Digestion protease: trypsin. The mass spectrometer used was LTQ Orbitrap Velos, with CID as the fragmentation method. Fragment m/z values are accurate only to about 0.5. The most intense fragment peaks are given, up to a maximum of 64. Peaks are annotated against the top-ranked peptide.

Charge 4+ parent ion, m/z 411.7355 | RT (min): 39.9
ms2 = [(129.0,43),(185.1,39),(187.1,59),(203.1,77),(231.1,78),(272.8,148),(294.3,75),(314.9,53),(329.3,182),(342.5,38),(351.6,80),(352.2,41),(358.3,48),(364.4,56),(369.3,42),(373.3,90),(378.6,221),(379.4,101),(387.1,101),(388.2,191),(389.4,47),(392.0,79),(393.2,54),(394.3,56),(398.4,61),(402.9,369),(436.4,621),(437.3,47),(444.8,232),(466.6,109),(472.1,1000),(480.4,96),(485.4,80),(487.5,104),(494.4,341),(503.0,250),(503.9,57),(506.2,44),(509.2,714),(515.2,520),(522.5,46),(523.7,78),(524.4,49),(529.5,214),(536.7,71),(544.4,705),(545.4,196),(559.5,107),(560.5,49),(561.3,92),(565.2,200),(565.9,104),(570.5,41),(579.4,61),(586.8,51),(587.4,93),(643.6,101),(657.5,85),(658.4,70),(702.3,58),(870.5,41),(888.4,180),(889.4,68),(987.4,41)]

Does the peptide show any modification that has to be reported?
No modifications to list.

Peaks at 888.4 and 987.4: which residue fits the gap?
Difference 99.0, in line with valine (V) (residue mass 99.1).

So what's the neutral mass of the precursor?
It is 1642.913 Da, since (m/z − 1.00728) × 4 gives that value.

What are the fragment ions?
388.2 (y3 +IKK) | 487.5 (y4 +V) | 544.4 (y5 +G) | 272.8 (y5++) | 657.5 (y6 +I) | 329.3 (y6++) | 436.4 (y8++ +DV) | 529.5 (y10++ +DA) | 586.8 (y11++ +D) | 643.6 (y12++ +L) | 515.2 (y14+++ +EK) | 231.1 (b2 +TE) | 587.4 (b5 +KLD) | 294.3 (b5++) | 702.3 (b6 +D) | 387.1 (b7++ +A) | 888.4 (b8 +D) | 444.8 (b8++) | 987.4 (b9 +V) | 494.4 (b9++) | 579.4 (b11++ +IG) | 870.5 (b8-H2O) | 485.4 (b9-H2O++) | 203.1 (a2) | 389.4 (y3 M+1) | 545.4 (y5 M+1) | 889.4 (b8 M+1)

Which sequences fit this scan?
TEKLDDADVIGVIKK (prob. 99%)

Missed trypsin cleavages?
Uncut after K3 and K14; total 2.